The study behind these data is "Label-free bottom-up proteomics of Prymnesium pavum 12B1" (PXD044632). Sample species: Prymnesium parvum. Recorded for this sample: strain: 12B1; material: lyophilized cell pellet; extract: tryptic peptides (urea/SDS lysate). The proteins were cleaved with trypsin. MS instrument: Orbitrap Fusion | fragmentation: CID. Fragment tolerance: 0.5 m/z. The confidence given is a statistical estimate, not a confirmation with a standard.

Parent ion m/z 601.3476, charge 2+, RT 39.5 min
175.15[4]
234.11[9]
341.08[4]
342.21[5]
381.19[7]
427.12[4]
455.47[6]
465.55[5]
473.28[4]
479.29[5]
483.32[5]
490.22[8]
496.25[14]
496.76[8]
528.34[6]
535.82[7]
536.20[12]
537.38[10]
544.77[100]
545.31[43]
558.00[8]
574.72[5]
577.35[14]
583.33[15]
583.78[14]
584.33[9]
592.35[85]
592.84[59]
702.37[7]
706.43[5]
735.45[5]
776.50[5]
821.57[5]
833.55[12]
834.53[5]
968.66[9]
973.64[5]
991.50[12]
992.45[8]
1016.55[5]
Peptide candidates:
1. IPGTGAKPVFSK (prob. 99%)
Mods: none; Formula: C56H92N14O15; Intensity explained: 55%; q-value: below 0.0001; Source protein: Peroxisomal membrane protein MPV17 (AB1Y20_000207, A0AB34K7J3); Location: 171-182; Taxon: Prymnesium parvum; Residues the ladder does not order: G3-T4, A6-K7, P8-V9
Assignments: {"234.11": "y2", "381.19": "y3", "479.29": "b6-H2O", "496.25": "y10²⁺", "528.34": "b11²⁺", "535.82": "y11-H2O²⁺", "544.77": "y11²⁺", "577.35": "y5", "592.35": "parent-H2O²⁺", "776.50": "y7", "821.57": "b9", "833.55": "y8", "834.53": "y8+i", "968.66": "b10", "973.64": "y10-H2O", "991.50": "y10", "992.45": "y10+i"}